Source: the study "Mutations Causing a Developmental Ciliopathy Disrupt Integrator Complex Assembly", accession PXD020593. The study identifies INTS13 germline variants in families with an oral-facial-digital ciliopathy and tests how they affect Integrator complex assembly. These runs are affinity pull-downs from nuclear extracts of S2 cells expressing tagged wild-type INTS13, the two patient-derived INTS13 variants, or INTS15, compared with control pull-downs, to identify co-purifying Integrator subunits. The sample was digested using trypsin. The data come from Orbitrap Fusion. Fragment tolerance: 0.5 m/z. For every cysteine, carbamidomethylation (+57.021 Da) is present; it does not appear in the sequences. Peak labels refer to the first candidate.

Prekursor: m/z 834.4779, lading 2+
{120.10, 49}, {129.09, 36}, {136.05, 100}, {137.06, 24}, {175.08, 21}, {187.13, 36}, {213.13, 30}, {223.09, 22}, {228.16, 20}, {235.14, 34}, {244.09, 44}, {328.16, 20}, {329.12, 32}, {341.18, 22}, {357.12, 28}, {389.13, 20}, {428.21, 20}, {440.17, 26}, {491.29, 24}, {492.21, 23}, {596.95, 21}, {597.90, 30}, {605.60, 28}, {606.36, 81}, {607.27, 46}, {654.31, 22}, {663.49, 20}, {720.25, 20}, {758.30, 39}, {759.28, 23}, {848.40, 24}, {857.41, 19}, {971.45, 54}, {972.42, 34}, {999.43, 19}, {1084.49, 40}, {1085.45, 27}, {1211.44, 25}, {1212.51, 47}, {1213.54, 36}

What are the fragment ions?
y1 +R = 175.08; y3 +TI = 389.13; y6 +QIQ = 758.30; y7 +V = 857.41; y8 +N = 971.45; y9 +I = 1084.49; y10 +Q = 1212.51; b2 +GE = 187.13; b3 +G = 244.09; b4 +L = 357.12; a4 = 329.12; a5 = 428.21; y6+i = 759.28; y8+i = 972.42; y9+i = 1085.45; y10+i = 1213.54

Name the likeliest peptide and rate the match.
GEGLVQINVQIQTIR
Assignment confidence: almost certain, 99%

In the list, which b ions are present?
b2, b3 and b4.

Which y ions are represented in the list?
y1, y3, y6, y7, y8, y9 and y10.